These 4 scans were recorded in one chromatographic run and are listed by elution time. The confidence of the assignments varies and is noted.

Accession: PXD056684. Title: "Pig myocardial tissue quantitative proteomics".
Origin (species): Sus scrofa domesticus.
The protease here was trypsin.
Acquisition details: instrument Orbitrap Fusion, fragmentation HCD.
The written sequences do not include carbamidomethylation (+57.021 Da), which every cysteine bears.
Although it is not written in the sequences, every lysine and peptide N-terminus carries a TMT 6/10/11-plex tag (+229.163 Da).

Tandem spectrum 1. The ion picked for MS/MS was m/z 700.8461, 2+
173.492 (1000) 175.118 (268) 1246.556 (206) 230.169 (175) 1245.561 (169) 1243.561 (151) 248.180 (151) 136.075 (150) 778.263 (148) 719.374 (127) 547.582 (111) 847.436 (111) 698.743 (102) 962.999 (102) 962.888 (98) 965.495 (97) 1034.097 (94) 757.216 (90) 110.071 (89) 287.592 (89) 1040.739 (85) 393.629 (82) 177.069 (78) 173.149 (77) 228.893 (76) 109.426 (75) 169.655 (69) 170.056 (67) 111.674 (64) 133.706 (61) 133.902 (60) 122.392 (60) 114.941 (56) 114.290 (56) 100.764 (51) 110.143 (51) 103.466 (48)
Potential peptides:
1) ESTATQESYR	65%
2) other	35%
Ion assignments:
173.492 (1000) [none] 175.118 (268) [y1] 1246.556 (206) [none] 230.169 (175) [intact tag] 1245.561 (169) [none] 1243.561 (151) [none] 248.180 (151) [none] 136.075 (150) [imm. Y] 778.263 (148) [none] 719.374 (127) [b5] 547.582 (111) [none] 847.436 (111) [b6] 698.743 (102) [none] 962.999 (102) [none] 962.888 (98) [none] 965.495 (97) [none] 1034.097 (94) [none] 757.216 (90) [none] 110.071 (89) [none] 287.592 (89) [none] 1040.739 (85) [none] 393.629 (82) [none] 177.069 (78) [none] 173.149 (77) [none] 228.893 (76) [none] 109.426 (75) [none] 169.655 (69) [none] 170.056 (67) [none] 111.674 (64) [none] 133.706 (61) [none] 133.902 (60) [none] 122.392 (60) [none] 114.941 (56) [none] 114.290 (56) [none] 100.764 (51) [none] 110.143 (51) [none] 103.466 (48) [none]

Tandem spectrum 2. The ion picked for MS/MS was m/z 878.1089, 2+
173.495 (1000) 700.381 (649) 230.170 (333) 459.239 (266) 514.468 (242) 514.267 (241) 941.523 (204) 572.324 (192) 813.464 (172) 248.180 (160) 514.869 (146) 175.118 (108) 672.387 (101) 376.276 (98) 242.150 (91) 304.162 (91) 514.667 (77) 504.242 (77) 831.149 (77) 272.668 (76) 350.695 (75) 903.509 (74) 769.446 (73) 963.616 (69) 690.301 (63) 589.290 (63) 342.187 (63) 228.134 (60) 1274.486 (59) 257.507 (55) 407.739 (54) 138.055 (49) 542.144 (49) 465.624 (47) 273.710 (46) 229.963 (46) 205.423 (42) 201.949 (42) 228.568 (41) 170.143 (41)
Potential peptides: no reliable match

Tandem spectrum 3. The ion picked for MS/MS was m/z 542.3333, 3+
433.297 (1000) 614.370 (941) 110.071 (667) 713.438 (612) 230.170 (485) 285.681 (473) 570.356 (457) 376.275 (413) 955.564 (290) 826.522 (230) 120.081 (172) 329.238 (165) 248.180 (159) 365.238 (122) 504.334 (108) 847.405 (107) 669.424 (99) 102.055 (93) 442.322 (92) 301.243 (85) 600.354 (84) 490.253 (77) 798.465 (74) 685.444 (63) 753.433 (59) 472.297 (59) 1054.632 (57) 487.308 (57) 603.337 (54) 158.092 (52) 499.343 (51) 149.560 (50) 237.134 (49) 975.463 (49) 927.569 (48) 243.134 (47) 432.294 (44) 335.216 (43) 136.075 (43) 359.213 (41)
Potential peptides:
1) VLGDVIEVHGK picked at isotope +1	90%
Ion assignments:
433.297 (1000) [y2] 614.370 (941) [b4] 110.071 (667) [imm. H] 713.438 (612) [b5] 230.170 (485) [intact tag] 285.681 (473) [y3^2] 570.356 (457) [y3] 376.275 (413) [y1] 955.564 (290) [b7] 826.522 (230) [b6] 120.081 (172) [none] 329.238 (165) [b1] 248.180 (159) [none] 365.238 (122) [none] 504.334 (108) [none] 847.405 (107) [none] 669.424 (99) [y4] 102.055 (93) [imm. E] 442.322 (92) [b2] 301.243 (85) [a1] 600.354 (84) [none] 490.253 (77) [none] 798.465 (74) [y5] 685.444 (63) [a5] 753.433 (59) [none] 472.297 (59) [none] 1054.632 (57) [b8] 487.308 (57) [none] 603.337 (54) [none] 158.092 (52) [none] 499.343 (51) [b3] 149.560 (50) [none] 237.134 (49) [internal VH] 975.463 (49) [none] 927.569 (48) [a7] 243.134 (47) [internal IE] 432.294 (44) [none] 335.216 (43) [y4^2] 136.075 (43) [none] 359.213 (41) [none]

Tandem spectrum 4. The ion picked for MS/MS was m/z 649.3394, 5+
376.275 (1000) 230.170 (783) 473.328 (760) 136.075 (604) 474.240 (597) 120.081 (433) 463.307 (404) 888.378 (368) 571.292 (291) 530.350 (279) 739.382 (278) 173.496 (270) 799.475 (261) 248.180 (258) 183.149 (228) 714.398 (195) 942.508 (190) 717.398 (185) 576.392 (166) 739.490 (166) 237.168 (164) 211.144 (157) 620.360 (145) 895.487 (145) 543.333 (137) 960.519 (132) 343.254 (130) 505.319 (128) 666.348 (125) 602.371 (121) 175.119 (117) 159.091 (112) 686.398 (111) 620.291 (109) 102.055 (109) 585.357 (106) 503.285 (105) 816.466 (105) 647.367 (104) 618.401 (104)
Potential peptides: no confident match